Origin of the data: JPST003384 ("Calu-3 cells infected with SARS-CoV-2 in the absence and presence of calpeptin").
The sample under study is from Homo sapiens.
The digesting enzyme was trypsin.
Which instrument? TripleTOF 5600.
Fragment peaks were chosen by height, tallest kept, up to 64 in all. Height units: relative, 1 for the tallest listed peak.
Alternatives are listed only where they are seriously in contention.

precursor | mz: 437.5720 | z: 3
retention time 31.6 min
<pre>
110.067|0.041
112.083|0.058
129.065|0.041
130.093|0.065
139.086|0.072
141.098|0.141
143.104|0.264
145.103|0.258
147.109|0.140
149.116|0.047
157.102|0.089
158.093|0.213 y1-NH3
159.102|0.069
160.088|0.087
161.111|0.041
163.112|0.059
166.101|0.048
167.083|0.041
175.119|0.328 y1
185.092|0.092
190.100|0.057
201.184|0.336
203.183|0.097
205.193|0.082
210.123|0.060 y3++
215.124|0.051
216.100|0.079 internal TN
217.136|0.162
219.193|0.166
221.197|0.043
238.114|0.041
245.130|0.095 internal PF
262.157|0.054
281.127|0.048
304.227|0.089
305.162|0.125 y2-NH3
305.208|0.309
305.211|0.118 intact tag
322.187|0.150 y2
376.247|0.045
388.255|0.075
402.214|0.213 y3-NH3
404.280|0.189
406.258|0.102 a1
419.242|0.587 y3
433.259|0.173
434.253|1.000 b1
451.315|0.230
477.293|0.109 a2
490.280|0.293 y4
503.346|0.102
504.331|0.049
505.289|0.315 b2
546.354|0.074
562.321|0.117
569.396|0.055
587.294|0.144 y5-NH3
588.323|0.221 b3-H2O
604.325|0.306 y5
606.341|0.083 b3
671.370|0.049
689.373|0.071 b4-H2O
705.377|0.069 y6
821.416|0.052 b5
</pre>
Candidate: (+304.21)-EATTNAPFR
Match probability: 0.99
Next best: none close
PTMs: an iTRAQ 8-plex tag on the N-terminus
Chemical formula: C50[13C]7H91N16[15N]O18
Theoretical neutral mass: 1309.6933 Da
Explained intensity: 52%
Protein match: Leukocyte elastase inhibitor (SERPINB1, P30740)
Taxon: Homo sapiens
Precursor neutral mass: 1309.694 Da